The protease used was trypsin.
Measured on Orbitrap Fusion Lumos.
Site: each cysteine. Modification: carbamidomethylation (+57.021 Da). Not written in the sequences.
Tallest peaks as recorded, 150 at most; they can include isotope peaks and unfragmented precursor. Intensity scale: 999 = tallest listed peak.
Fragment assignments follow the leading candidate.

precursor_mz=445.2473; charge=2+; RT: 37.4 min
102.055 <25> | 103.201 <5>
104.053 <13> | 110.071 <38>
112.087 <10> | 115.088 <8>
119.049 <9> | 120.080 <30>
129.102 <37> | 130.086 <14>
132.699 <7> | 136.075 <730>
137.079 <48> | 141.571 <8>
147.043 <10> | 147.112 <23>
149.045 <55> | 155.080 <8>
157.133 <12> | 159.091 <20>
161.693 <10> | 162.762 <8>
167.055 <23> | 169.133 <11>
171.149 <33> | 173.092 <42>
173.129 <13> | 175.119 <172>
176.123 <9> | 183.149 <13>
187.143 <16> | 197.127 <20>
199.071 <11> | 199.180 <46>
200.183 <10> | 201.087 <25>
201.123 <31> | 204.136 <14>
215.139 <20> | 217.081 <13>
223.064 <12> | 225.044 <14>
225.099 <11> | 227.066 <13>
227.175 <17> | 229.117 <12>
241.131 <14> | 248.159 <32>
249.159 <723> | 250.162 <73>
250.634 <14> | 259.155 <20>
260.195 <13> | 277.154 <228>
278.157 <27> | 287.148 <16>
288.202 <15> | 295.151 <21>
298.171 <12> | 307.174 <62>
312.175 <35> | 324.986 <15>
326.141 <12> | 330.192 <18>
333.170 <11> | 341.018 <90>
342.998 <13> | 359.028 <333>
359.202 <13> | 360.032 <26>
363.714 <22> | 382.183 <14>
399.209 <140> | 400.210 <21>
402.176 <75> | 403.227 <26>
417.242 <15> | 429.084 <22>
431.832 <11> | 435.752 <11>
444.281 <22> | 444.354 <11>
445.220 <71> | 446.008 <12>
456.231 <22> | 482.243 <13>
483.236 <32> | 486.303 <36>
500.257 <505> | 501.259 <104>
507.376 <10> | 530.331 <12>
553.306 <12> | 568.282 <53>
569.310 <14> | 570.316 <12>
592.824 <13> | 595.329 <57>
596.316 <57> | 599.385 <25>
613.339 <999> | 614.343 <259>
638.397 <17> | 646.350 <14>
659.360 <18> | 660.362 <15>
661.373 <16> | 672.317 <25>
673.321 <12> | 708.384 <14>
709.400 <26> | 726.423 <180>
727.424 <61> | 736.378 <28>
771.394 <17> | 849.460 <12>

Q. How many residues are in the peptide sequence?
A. Its length is 7 residues.

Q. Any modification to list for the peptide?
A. No modifications to list.

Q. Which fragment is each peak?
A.
* 175.119 = y1
* 312.175 = y2
* 399.209 = y3
* 500.257 = y4
* 250.634 = y4++
* 613.339 = y5
* 307.174 = y5++
* 726.423 = y6
* 363.714 = y6++
* 277.154 = b2
* 295.151 = y2-NH3
* 382.183 = y3-NH3
* 482.243 = y4-H2O
* 483.236 = y4-NH3
* 595.329 = y5-H2O
* 596.316 = y5-NH3
* 298.171 = y5-H2O++
* 709.400 = y6-NH3
* 249.159 = a2
* 187.143 = LT-CO internal
* 197.127 = LT-H2O internal
* 199.180 = LL-CO internal
* 215.139 = LT internal
* 225.099 = SH internal
* 227.175 = LL internal
* 110.071 = Imm-H
* 112.087 = Imm-R-NH3
* 136.075 = Imm-Y
* 137.079 = Imm-Y isotope
* 176.123 = y1 isotope
* 200.183 = LL-CO internal isotope
* 250.162 = a2 isotope
* 278.157 = b2 isotope
* 400.210 = y3 isotope
* 501.259 = y4 isotope
* 614.343 = y5 isotope
* 727.424 = y6 isotope

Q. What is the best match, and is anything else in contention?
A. YLLTSHR
Probability: 99%
Other candidates: none found

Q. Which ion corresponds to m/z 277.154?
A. The ion b2 gives the peak at m/z 277.154; it corresponds to the first 2 residues (YL), charge 1+.